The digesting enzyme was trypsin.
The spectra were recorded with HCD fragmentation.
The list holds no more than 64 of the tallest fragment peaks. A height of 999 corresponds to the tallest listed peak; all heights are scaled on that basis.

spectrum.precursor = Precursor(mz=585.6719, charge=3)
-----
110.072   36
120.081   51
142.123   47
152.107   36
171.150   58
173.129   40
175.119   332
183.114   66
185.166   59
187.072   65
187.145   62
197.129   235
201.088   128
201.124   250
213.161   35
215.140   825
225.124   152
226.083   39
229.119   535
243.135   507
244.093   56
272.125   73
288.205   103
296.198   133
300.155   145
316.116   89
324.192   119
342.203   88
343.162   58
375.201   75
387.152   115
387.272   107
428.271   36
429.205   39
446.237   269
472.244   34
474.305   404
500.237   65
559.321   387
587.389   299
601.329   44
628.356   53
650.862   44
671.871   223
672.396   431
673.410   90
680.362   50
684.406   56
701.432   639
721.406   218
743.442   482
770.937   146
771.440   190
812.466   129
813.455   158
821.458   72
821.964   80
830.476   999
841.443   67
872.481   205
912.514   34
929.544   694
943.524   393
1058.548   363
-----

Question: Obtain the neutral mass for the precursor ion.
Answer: 1753.994 Da, the result of (m/z minus 1.00728) times 3.

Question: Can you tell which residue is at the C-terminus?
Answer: Residue: arginine (R).

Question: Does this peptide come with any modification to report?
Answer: No, there is none to report.

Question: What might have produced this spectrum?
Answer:
* LTVVSTEEILLERPR (99%)

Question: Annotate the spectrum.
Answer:
| m/z | ion |
|---|---|
| 175.119 | y1 |
| 187.145 | a2 |
| 197.129 | b2-H2O |
| 215.140 | b2 |
| 296.198 | b3-H2O |
| 428.271 | y3 |
| 628.356 | y10^2 |
| 671.871 | y11^2 |
| 721.406 | y12^2 |
| 770.937 | y13^2 |
| 771.440 | y13^2 iso1 |
| 812.466 | y14-H2O^2 |
| 821.458 | y14^2 |
| 821.964 | y14^2 iso1 |
Further peaks fit a co-eluting peptide: IDAEALLAAER (2+), giving b2 229.119, b3 300.155, y3 375.201, y4 446.237, b5 500.237, y5 559.321, y7 743.442, y8 872.481, y9 943.524, y10 1058.548